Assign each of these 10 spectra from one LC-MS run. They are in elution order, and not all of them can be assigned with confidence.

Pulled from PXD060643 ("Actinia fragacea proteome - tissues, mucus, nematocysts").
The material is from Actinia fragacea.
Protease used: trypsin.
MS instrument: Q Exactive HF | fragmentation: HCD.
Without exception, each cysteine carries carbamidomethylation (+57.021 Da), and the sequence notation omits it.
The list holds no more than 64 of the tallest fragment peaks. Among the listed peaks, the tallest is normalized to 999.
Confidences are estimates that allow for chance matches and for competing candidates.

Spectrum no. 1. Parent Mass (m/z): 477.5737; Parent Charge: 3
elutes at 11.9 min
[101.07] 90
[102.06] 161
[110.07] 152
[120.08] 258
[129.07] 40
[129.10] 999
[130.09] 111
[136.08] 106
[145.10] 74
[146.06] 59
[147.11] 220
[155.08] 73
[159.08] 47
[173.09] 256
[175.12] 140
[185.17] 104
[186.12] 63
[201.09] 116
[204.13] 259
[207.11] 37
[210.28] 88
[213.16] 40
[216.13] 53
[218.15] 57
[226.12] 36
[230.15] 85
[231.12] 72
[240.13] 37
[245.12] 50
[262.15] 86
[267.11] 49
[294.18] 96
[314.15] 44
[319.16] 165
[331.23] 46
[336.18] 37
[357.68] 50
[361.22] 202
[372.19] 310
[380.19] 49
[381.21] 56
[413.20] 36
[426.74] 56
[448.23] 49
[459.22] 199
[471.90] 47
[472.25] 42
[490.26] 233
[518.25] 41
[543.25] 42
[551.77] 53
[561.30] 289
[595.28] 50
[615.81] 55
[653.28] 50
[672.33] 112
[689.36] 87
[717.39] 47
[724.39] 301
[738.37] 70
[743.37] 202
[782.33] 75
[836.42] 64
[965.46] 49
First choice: AEKHEFQAEVSR
Assignment confidence: very strong, 99%
Calculated monoisotopic mass: 1429.6950 Da; Cleavages seen: 10 of 11; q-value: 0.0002; Measured neutral mass: 1429.699 Da
Annotation: imm. Q (101.07); imm. E (102.06); imm. H (110.07); imm. F (120.08); a2 (173.09); y1 (175.12); b2 (201.09); y2-NH3 (245.12); y2 (262.15); y6-H2O++ (336.18); y3 (361.22); b4-H2O (448.23); precursor-NH3+++ (471.90); y4-H2O (472.25); y4 (490.26); y9-NH3++ (543.25); y9++ (551.77); y5 (561.30); b5 (595.28); y10++ (615.81); y6-NH3 (672.33); y6 (689.36); y7 (836.42); y8 (965.46)

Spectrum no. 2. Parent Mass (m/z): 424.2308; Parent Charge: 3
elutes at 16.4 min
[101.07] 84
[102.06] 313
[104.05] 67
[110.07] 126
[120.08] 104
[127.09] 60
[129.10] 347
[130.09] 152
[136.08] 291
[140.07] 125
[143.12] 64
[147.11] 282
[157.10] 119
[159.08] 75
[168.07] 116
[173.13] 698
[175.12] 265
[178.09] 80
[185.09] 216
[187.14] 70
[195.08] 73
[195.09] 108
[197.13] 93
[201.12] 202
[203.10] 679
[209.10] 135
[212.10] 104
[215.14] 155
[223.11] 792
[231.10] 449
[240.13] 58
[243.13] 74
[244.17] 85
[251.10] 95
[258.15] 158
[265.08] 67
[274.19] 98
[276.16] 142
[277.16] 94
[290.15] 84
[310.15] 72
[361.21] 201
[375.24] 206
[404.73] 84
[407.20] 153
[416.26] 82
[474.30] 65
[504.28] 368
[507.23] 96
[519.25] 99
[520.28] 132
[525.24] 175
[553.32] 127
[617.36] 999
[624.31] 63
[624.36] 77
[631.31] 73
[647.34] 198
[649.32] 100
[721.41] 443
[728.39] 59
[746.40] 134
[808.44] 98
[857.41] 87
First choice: unassigned
Measured neutral mass: 1269.671 Da

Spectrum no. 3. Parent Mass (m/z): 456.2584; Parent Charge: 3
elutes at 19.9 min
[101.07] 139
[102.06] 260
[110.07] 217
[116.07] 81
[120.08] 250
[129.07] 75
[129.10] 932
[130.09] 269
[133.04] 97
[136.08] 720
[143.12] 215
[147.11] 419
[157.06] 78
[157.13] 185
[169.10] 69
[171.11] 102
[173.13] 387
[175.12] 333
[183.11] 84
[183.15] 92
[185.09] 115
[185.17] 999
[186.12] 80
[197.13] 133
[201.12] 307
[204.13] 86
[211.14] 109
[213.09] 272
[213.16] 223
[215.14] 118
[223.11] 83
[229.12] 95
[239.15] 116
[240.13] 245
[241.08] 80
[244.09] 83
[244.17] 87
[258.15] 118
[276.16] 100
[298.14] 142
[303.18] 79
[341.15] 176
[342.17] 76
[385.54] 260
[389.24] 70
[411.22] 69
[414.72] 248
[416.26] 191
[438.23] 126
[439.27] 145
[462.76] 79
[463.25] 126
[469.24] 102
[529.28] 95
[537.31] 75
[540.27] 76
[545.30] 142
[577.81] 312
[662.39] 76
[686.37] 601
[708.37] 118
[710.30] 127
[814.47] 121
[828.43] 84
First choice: LVPDQKPAEIEK
Assignment confidence: very strong, 99%
Calculated monoisotopic mass: 1365.7504 Da; Cleavages seen: 7 of 11; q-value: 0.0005; Measured neutral mass: 1365.753 Da
Annotation: imm. Q (101.07); imm. E (102.06); y1-H2O (129.10); y1-NH3 (130.09); y1 (147.11); a2 (185.17); b2 (213.16); y2-H2O (258.15); y2 (276.16); int PAE (298.14); int PDQ (341.15); y10+++ (385.54); y3 (389.24); int PAEI (411.22); y8-H2O++ (462.76); y8-NH3++ (463.25); int PDQK (469.24); y9++ (529.28); int PAEIE (540.27); y10++ (577.81); y6 (686.37); y7 (814.47)

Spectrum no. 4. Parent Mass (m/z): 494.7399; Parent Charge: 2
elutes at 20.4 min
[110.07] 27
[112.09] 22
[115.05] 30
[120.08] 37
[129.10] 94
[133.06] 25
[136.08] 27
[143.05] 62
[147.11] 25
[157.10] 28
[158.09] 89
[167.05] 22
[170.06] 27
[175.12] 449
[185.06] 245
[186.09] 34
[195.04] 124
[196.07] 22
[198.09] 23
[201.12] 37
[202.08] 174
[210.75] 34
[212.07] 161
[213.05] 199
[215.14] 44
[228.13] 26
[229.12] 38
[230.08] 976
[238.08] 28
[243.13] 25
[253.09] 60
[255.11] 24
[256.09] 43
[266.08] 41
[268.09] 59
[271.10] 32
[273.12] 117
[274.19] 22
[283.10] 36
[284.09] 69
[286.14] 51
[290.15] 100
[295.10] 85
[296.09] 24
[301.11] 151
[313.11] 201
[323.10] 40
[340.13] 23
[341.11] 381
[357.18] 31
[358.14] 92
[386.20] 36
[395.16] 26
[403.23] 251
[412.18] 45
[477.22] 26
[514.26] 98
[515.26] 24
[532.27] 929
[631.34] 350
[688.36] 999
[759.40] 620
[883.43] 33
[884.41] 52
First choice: DNAGVEIDR
Assignment confidence: very strong, 99%
Calculated monoisotopic mass: 987.4621 Da; Cleavages seen: 7 of 8; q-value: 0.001; Measured neutral mass: 987.465 Da
Annotation: imm. R-NH3 (112.09); int GV-CO (129.10); int GV (157.10); y1-NH3 (158.09); y1 (175.12); int NA (186.09); int VE-CO (201.12); a2 (202.08); b2-H2O (212.07); b2-NH3 (213.05); int EI-CO (215.14); int AGV (228.13); int VE (229.12); b2 (230.08); int EI (243.13); a3 (273.12); b3-H2O (283.10); b3-NH3 (284.09); int GVE (286.14); y2 (290.15); b3 (301.11); b4-H2O (340.13); b4-NH3 (341.11); int AGVE (357.18); b4 (358.14); y3-NH3 (386.20); y3 (403.23); y4-H2O (514.26); y4 (532.27); y5 (631.34); y6 (688.36); y7 (759.40)

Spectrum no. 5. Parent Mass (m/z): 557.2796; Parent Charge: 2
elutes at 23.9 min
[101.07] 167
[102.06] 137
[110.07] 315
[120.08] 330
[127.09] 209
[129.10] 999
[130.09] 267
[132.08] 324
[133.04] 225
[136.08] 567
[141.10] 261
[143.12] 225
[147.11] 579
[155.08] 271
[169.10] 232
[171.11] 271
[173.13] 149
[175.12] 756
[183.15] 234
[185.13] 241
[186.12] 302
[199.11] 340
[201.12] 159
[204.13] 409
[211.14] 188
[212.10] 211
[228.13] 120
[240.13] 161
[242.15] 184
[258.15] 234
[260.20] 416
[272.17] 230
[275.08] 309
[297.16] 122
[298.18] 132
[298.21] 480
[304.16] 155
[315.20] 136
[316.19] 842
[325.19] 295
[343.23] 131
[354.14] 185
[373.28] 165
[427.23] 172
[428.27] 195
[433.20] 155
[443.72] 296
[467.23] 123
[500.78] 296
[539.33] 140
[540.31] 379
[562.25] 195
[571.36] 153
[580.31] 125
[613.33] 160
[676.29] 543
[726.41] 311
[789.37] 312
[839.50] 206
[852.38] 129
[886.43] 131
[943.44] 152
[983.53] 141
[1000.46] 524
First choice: LGGPLNEEER
Assignment confidence: very strong, 99%
Calculated monoisotopic mass: 1112.5462 Da; Cleavages seen: 9 of 9; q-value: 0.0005; Measured neutral mass: 1112.545 Da
Annotation: imm. E (102.06); a2 (143.12); b2 (171.11); y1 (175.12); int GGP (212.10); b3 (228.13); y2 (304.16); b4 (325.19); y3 (433.20); y7++ (443.72); y4 (562.25); y5 (676.29); y6 (789.37); y7 (886.43); y8 (943.44); y9 (1000.46)

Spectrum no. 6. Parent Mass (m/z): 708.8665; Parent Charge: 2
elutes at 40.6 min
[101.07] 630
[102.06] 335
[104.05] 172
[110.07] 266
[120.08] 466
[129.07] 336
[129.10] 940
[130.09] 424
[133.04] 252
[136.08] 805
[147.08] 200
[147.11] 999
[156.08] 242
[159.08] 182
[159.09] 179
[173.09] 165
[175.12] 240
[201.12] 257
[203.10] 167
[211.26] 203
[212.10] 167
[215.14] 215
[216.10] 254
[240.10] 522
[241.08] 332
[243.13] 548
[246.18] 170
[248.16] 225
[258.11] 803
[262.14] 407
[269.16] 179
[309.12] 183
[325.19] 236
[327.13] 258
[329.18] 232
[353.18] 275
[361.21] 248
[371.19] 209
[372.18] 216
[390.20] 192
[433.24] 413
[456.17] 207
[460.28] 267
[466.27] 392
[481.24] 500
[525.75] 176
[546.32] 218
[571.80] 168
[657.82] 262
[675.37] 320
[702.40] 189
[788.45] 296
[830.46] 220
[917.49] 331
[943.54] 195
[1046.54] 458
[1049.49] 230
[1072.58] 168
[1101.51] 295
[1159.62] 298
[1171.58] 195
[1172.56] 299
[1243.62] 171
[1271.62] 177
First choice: EQIEELELSQAK
Assignment confidence: very strong, 99%
Calculated monoisotopic mass: 1415.7144 Da; Cleavages seen: 8 of 11; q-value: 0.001; Measured neutral mass: 1415.718 Da
Annotation: imm. Q (101.07); a1 (102.06); y1-H2O (129.10); y1-NH3 (130.09); y1 (147.11); y2-NH3 (201.12); b2-H2O (240.10); b2-NH3 (241.08); b2 (258.11); y3-NH3 (329.18); b3-H2O (353.18); b3 (371.19); int IEE (372.18); y4 (433.24); y5 (546.32); y10-NH3++ (571.80); y6 (675.37); y7 (788.45); y8 (917.49); y9 (1046.54); y10 (1159.62)

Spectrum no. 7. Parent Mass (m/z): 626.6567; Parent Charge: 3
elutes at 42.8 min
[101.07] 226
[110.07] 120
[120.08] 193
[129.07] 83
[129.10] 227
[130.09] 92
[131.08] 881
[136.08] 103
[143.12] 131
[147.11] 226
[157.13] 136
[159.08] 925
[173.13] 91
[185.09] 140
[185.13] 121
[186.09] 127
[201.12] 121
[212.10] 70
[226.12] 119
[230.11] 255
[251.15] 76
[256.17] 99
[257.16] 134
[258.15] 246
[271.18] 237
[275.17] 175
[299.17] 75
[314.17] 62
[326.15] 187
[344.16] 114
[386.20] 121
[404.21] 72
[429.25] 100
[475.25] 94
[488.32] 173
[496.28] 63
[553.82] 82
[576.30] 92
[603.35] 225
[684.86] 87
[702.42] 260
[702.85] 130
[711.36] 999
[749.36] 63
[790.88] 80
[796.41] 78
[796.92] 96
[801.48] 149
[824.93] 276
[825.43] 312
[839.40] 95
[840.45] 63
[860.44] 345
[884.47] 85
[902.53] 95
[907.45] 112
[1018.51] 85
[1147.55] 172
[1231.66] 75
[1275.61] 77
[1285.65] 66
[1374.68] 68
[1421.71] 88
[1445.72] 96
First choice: SAAGGIPNRFPSFTAEQK
Assignment confidence: very strong, 99%
Calculated monoisotopic mass: 1876.9432 Da; Cleavages seen: 11 of 17; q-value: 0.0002; Measured neutral mass: 1876.948 Da
Annotation: imm. Q (101.07); imm. F (120.08); int AG (129.07); y1-H2O (129.10); y1-NH3 (130.09); a2 (131.08); y1 (147.11); b2 (159.08); int PS (185.09); int AGG (186.09); b3-H2O (212.10); b3 (230.11); y2-H2O (257.16); y2-NH3 (258.15); y2 (275.17); int AGGI (299.17); b5-H2O (326.15); b5 (344.16); y3-H2O (386.20); y3 (404.21); y4 (475.25); y5 (576.30); y12-NH3++ (702.85); y12++ (711.36); y14++ (796.41); y14++ isotope (796.92); y15++ (824.93); y15++ isotope (825.43); y16++ (860.44); y8 (907.45); y12 (1421.71)

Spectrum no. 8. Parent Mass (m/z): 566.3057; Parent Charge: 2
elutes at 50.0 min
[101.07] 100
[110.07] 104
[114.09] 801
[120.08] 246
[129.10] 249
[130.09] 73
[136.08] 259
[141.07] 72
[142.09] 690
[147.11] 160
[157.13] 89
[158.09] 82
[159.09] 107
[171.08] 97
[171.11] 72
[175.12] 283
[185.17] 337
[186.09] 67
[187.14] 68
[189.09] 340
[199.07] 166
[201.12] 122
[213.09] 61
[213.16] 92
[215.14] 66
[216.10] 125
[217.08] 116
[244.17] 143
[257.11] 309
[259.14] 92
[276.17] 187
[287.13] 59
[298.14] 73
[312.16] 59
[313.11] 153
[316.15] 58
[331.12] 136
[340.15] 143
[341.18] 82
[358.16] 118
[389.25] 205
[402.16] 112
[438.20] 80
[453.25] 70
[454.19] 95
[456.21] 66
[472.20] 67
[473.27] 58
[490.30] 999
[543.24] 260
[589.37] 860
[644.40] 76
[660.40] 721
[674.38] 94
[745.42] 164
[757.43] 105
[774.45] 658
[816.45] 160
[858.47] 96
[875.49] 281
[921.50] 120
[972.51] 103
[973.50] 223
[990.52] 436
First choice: [+42.0106]-VDTNAVTLTR
Assignment confidence: very strong, 99%
Calculated monoisotopic mass: 1130.5932 Da; Cleavages seen: 9 of 9; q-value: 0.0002; Measured neutral mass: 1130.597 Da
Annotation: a1 (114.09); b1 (142.09); y1-NH3 (158.09); int AV (171.11); y1 (175.12); int NA (186.09); int TL-CO (187.14); int DT-CO (189.09); int DT-H2O (199.07); int VT (201.12); int TL (215.14); int TN (216.10); int DT (217.08); b2 (257.11); y2-NH3 (259.14); y2 (276.17); int TNA (287.13); int DTN-H2O (313.11); int DTN (331.12); b3-H2O (340.15); b3 (358.16); y3 (389.25); int DTNA (402.16); b4-H2O (454.19); b4 (472.20); y4-NH3 (473.27); y4 (490.30); b5 (543.24); y5 (589.37); y6 (660.40); y7-NH3 (757.43); y7 (774.45); y8-NH3 (858.47); y8 (875.49); y9-H2O (972.51); y9-NH3 (973.50); y9 (990.52)

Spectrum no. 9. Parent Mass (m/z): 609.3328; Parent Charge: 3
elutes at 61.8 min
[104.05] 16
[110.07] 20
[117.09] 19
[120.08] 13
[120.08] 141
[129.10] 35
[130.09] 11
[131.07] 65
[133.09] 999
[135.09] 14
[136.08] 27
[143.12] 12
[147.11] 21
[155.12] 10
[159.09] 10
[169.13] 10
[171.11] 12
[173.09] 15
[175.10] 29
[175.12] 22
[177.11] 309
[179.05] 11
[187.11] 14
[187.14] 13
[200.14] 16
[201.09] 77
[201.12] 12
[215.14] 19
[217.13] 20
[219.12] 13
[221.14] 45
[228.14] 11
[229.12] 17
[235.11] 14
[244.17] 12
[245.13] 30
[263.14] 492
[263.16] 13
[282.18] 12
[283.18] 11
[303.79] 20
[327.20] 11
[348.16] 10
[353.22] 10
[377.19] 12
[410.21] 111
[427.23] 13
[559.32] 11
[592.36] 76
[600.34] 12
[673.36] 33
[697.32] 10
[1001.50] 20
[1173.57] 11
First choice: NIQALIATGGDVNAAIER
Assignment confidence: strong, 90%
Calculated monoisotopic mass: 1824.9694 Da; Cleavages seen: 7 of 17; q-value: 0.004; Measured neutral mass: 1824.977 Da
Annotation: y1 (175.12); a2 (200.14); b2 (228.14); b4-NH3 (410.21); b4 (427.23); y5 (559.32); y6 (673.36); y10 (1001.50); y12 (1173.57)

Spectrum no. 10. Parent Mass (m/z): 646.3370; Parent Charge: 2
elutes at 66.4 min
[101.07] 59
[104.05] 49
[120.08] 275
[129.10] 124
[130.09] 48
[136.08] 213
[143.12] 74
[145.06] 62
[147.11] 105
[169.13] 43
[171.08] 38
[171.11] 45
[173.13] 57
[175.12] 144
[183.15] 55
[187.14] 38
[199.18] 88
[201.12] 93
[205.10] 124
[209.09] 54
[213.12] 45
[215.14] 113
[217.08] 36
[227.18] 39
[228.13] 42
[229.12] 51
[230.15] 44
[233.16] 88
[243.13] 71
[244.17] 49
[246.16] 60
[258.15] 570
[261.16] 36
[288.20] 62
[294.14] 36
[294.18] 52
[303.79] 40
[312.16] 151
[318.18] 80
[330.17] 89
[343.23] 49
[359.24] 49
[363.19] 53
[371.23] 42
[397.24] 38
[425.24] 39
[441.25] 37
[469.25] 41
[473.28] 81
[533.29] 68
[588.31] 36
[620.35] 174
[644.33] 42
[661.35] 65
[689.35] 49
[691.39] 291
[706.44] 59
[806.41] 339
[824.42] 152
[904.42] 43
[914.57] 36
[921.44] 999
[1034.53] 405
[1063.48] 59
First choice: SGLIDDAFNLAR
Assignment confidence: very strong, 99%
Calculated monoisotopic mass: 1290.6568 Da; Cleavages seen: 10 of 11; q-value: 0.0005; Measured neutral mass: 1290.659 Da
Annotation: imm. F (120.08); int GL-CO (143.12); b2 (145.06); int GL (171.11); y1 (175.12); int LI-CO (199.18); int ID-CO (201.12); int LI (227.18); int NL (228.13); int ID (229.12); a3 (230.15); y2 (246.16); b3 (258.15); a4 (343.23); y3 (359.24); b4 (371.23); y4 (473.28); y5 (620.35); y6 (691.39); y7 (806.41); y8-NH3 (904.42); y8 (921.44); y9 (1034.53)